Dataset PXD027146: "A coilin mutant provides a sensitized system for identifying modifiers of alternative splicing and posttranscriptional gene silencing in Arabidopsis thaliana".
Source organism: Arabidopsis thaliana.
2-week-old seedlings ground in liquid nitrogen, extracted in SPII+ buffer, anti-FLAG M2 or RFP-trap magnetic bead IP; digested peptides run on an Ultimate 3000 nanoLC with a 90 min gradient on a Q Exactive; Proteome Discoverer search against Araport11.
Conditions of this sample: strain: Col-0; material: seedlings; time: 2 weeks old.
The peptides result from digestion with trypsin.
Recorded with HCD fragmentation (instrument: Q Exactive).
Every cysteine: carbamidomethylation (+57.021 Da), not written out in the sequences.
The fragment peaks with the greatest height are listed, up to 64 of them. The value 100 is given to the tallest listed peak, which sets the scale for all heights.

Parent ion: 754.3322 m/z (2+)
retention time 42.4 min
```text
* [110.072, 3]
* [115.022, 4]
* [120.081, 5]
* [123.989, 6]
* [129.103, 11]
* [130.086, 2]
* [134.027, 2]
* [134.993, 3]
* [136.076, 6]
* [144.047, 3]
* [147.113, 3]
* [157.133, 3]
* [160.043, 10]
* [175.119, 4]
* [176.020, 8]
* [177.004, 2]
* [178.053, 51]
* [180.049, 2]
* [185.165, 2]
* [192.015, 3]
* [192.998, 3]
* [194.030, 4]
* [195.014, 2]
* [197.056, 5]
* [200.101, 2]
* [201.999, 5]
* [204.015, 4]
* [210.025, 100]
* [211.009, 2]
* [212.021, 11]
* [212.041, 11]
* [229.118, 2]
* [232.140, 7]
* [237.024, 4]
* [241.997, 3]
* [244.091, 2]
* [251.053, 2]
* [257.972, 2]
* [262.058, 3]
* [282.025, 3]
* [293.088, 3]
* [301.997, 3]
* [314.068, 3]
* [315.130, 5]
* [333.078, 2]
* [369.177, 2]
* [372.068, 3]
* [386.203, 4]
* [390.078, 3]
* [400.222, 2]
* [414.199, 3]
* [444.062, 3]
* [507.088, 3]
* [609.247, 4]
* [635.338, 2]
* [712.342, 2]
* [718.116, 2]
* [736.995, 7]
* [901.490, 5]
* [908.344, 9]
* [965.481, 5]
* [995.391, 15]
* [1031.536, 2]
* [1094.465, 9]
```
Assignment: AGADVVSPSDMMDGR, probability 0.90
Precursor error: +3.7 ppm; Explained intensity: 13%; Bonds covered: 7 of 14; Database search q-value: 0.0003; Precursor neutral mass: 1506.650 Da; Stretches of unproven order: A1-A3, S7-D10, M11-D13
Fragment assignments: {"175.12": "y1", "200.10": "b3", "232.14": "y2", "315.13": "b4", "386.20": "a5", "414.20": "b5", "609.25": "y5", "995.39": "y9", "1094.47": "y10"}